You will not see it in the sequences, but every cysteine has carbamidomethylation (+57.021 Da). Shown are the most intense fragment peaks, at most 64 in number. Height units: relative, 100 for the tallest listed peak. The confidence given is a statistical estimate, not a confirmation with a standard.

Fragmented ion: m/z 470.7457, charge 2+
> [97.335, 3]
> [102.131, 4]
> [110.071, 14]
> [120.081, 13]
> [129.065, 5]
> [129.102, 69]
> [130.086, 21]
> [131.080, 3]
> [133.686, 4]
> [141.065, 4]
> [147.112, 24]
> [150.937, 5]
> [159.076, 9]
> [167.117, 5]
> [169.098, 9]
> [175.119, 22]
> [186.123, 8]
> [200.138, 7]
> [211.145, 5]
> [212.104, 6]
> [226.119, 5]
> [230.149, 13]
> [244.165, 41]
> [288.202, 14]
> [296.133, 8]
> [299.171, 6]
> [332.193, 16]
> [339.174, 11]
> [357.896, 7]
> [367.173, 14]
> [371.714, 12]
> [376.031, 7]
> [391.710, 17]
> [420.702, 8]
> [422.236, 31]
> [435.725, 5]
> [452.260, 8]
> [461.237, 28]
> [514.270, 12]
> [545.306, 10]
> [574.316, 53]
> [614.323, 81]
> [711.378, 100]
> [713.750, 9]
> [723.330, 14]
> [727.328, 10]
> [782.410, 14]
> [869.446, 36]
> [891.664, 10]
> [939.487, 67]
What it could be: unidentified
Observed mass: 939.477 Da

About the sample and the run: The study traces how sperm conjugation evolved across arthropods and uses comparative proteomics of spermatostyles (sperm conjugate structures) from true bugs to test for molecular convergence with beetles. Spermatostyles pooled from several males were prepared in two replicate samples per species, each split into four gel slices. Recorded for this sample: organism: Lepyronia quadrangularis; material: spermatostyles (pooled from several males); extract: SDS-PAGE gel slice, in-gel tryptic digest; fraction: gel slice 4. Peptides were generated by digestion with trypsin. The instrument was Orbitrap Fusion Lumos.